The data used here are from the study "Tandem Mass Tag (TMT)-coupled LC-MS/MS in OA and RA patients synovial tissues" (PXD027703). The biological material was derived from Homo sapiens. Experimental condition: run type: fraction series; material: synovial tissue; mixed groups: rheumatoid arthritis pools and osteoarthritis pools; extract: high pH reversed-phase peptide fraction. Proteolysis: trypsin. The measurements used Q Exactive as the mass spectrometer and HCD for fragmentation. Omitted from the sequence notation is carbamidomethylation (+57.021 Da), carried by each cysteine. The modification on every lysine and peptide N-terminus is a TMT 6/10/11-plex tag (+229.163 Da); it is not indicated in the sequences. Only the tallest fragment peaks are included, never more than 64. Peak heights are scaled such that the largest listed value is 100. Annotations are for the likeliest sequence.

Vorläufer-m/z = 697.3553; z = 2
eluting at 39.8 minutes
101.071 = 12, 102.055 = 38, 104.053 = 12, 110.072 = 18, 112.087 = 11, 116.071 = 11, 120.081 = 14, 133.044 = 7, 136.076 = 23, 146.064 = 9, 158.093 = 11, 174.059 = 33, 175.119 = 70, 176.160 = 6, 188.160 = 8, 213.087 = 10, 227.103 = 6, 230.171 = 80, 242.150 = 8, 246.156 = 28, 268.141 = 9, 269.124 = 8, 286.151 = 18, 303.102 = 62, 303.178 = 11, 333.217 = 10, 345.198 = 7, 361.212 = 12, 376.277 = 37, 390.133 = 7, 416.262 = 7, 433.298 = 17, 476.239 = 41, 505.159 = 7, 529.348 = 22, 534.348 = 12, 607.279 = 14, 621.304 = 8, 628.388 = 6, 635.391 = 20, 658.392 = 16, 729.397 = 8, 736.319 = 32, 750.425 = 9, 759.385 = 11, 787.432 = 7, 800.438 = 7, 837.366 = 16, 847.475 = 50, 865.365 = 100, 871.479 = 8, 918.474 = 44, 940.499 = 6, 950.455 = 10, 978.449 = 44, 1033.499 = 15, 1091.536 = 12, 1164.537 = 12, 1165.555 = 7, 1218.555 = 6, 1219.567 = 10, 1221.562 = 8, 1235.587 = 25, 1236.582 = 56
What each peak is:
175.119 y1
303.178 y2
416.262 y3
529.348 y4
658.392 y5
787.432 y6
918.474 y7
1033.499 y8
361.212 b1
476.239 b2
607.279 b3
736.319 b4
865.365 b5
978.449 b6
1091.536 b7
158.093 y1-NH3
286.151 y2-NH3
333.217 a1
837.366 a5
950.455 a6
242.150 internal IQ
390.133 internal MEE
505.159 internal DMEE
101.071 Imm-Q
102.055 Imm-E
104.053 Imm-M
112.087 Imm-R-NH3
230.171 tag ion
Potential peptides:
1. MDMEEIIQR	secure, 99%
Mass error: +1.2 ppm; Backbone bonds with an ion: 8 of 8; Protein: Polyadenylate-binding protein-interacting protein 1 (PAIP1, Q9H074); Protein positions: 340-348